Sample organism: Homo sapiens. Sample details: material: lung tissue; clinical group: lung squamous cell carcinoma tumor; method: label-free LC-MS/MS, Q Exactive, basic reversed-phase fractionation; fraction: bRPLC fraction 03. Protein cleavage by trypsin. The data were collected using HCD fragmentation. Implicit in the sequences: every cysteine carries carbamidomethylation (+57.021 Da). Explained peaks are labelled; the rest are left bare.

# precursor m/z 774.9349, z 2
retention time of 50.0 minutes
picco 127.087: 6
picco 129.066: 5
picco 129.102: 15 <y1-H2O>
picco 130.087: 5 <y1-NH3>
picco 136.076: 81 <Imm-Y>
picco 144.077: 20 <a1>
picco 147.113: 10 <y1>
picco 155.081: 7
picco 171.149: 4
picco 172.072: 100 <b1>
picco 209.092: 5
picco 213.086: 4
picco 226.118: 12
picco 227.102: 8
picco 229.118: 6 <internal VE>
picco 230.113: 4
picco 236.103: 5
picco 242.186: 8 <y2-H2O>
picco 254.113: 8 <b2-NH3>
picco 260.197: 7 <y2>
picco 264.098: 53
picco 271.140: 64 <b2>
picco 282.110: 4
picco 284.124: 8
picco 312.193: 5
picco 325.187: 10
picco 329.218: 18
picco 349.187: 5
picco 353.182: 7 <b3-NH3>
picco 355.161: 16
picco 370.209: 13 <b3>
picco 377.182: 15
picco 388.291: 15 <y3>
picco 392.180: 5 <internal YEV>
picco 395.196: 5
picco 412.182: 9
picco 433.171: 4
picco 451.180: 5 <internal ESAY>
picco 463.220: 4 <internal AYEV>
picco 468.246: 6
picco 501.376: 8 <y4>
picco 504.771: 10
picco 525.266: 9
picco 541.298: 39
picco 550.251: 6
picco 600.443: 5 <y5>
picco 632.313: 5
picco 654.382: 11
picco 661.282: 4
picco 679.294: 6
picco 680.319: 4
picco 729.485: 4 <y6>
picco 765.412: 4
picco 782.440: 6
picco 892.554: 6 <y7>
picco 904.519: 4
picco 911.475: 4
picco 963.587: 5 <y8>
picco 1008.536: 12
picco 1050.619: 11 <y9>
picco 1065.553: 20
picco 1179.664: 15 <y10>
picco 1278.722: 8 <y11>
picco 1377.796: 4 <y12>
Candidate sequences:
#1 [+43.0058]-QVVESAYEVIKLK	firm
PTMs: carbamylation on the N-terminus
Error: -0.4 ppm
Species: Homo sapiens
Observed mass: 1547.855 Da